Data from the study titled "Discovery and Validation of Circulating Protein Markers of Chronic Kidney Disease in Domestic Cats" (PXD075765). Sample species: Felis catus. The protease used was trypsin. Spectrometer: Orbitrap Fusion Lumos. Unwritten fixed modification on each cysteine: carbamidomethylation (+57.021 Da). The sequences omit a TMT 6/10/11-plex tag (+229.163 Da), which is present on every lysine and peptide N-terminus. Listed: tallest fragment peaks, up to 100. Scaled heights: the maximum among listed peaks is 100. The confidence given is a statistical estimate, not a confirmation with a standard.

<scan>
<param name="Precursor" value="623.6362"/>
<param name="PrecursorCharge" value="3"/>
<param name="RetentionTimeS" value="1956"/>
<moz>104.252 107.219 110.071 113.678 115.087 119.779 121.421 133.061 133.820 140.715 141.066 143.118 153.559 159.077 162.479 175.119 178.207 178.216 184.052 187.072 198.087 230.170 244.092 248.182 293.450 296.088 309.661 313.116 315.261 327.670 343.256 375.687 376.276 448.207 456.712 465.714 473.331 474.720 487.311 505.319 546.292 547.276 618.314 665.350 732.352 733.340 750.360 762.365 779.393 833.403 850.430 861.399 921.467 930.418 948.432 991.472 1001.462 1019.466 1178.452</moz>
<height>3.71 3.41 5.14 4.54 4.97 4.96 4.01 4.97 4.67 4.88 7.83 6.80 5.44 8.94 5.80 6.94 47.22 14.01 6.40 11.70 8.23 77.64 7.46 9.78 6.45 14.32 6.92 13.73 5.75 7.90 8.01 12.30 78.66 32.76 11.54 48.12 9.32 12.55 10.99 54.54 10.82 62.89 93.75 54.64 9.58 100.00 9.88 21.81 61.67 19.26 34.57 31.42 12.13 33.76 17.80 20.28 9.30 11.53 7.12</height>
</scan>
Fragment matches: no assignments
Best candidate: no reliable match
Precursor neutral mass: 1867.887 Da